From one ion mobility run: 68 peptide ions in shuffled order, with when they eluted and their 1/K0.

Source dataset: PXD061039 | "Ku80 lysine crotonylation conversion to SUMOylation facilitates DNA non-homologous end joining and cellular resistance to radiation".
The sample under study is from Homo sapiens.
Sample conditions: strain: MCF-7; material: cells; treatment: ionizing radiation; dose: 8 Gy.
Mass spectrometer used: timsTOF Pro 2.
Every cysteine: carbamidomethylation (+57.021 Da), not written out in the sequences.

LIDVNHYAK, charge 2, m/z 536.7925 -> 1/K0 0.902, RT 12.2 min
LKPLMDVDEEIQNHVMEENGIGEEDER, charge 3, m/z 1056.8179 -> 1/K0 1.050, RT 54.9 min
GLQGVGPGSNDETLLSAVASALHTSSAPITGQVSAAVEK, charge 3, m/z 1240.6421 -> 1/K0 1.164, RT 81.5 min
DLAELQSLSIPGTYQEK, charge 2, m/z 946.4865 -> 1/K0 1.142, RT 63.4 min
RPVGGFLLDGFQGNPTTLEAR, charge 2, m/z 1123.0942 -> 1/K0 1.248, RT 57.8 min
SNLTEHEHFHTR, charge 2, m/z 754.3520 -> 1/K0 1.014, RT 2.6 min
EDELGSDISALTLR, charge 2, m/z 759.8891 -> 1/K0 1.041, RT 56.8 min
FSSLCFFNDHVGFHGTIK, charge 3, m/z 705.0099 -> 1/K0 0.944, RT 49.8 min
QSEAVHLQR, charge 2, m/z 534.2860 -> 1/K0 0.877, RT 3.1 min
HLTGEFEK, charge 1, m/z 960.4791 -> 1/K0 1.158, RT 5.6 min
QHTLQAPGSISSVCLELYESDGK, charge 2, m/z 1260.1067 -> 1/K0 1.340, RT 49.4 min
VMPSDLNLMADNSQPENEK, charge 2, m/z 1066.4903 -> 1/K0 1.202, RT 42.8 min
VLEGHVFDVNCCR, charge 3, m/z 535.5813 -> 1/K0 0.815, RT 24.2 min
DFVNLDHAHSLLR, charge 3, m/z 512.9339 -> 1/K0 0.813, RT 36.5 min
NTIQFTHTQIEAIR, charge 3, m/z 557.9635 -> 1/K0 0.832, RT 30.8 min
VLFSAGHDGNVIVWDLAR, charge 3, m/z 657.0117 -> 1/K0 0.852, RT 63.5 min
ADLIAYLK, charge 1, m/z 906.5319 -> 1/K0 1.198, RT 44.4 min
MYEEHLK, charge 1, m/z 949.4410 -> 1/K0 1.084, RT 5.6 min
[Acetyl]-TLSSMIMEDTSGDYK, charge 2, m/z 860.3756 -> 1/K0 1.074, RT 38.5 min
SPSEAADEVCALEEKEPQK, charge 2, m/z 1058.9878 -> 1/K0 1.213, RT 27.4 min
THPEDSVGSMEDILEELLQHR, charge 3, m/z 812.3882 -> 1/K0 0.983, RT 80.5 min
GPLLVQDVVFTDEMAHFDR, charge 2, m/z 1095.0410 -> 1/K0 1.257, RT 73.5 min
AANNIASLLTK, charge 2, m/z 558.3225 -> 1/K0 0.893, RT 36.7 min
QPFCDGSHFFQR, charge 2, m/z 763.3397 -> 1/K0 1.077, RT 27.0 min
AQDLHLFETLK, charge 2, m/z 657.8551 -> 1/K0 1.004, RT 38.4 min
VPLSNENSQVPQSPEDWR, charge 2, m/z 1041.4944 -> 1/K0 1.169, RT 35.8 min
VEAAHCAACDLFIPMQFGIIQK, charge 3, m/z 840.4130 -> 1/K0 0.959, RT 73.5 min
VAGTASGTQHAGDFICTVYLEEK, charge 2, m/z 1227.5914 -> 1/K0 1.305, RT 43.9 min
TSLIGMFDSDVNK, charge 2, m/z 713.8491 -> 1/K0 0.997, RT 56.4 min
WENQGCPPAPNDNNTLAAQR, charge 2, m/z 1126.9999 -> 1/K0 1.208, RT 21.5 min
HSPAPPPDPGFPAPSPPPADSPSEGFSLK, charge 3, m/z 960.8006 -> 1/K0 1.024, RT 49.7 min
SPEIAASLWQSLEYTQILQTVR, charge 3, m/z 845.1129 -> 1/K0 1.063, RT 85.3 min
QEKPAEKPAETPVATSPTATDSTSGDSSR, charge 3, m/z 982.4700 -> 1/K0 0.998, RT 8.2 min
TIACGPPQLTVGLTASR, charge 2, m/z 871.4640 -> 1/K0 1.108, RT 45.6 min
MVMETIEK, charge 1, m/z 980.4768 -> 1/K0 1.152, RT 16.6 min
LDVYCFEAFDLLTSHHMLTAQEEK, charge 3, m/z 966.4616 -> 1/K0 1.079, RT 75.7 min
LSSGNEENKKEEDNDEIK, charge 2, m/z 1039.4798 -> 1/K0 1.140, RT 4.2 min
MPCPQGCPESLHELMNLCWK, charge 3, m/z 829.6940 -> 1/K0 0.951, RT 61.9 min
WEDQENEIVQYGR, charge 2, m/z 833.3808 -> 1/K0 1.048, RT 31.8 min
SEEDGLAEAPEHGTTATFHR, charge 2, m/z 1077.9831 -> 1/K0 1.185, RT 16.4 min
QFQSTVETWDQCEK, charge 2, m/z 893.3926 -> 1/K0 1.094, RT 28.5 min
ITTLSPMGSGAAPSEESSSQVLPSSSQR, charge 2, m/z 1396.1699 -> 1/K0 1.349, RT 41.3 min
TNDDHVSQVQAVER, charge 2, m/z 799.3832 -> 1/K0 1.031, RT 7.7 min
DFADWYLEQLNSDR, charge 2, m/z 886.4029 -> 1/K0 1.109, RT 75.2 min
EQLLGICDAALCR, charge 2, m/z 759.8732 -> 1/K0 1.039, RT 47.7 min
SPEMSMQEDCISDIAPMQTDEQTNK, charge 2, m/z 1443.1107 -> 1/K0 1.360, RT 48.7 min
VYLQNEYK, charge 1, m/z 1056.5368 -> 1/K0 1.190, RT 11.5 min
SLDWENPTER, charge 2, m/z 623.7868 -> 1/K0 0.924, RT 26.8 min
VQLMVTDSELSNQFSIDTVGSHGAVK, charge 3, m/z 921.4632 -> 1/K0 1.142, RT 59.5 min
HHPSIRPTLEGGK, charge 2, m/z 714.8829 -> 1/K0 0.994, RT 4.5 min
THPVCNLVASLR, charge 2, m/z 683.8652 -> 1/K0 0.993, RT 25.7 min
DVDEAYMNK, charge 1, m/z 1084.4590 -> 1/K0 0.982, RT 11.2 min
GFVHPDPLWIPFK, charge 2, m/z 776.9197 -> 1/K0 1.107, RT 64.8 min
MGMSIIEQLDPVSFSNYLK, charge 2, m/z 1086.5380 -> 1/K0 1.250, RT 83.9 min
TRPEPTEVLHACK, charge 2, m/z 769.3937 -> 1/K0 1.034, RT 8.5 min
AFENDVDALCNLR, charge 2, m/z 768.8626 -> 1/K0 1.031, RT 46.5 min
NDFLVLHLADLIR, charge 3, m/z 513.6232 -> 1/K0 0.797, RT 79.4 min
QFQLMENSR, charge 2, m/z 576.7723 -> 1/K0 0.895, RT 21.8 min
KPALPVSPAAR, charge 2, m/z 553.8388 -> 1/K0 0.917, RT 10.3 min
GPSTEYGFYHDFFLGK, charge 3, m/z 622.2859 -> 1/K0 0.840, RT 57.6 min
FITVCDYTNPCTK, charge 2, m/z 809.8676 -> 1/K0 1.043, RT 34.4 min
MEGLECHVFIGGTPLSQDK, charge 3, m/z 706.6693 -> 1/K0 0.903, RT 46.8 min
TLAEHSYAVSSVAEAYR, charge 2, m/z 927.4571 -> 1/K0 1.143, RT 27.6 min
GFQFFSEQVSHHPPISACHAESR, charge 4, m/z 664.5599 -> 1/K0 0.932, RT 31.7 min
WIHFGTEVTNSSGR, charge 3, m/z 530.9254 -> 1/K0 0.812, RT 27.9 min
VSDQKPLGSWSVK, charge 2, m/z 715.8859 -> 1/K0 1.004, RT 18.9 min
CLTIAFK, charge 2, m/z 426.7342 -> 1/K0 0.778, RT 29.9 min
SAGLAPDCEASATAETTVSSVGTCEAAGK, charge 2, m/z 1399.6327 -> 1/K0 1.335, RT 39.0 min